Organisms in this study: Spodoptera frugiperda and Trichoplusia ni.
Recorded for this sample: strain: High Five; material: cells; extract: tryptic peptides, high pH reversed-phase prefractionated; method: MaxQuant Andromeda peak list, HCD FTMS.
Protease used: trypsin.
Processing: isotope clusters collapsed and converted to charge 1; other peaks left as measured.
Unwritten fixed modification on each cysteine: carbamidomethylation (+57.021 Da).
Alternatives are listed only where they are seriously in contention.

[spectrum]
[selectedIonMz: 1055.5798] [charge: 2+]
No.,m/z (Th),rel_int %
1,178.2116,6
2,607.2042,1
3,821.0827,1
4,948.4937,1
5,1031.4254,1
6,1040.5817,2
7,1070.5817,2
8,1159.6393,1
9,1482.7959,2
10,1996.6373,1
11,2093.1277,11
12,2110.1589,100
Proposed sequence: RELTQALLDELAEEKPVR - toss-up
Measured neutral mass: 2109.145 Da
What each peak is: 1040.5817 -> b9+, 1070.5817 -> y9+, 1482.7959 -> b13+, 2110.1589 -> parent+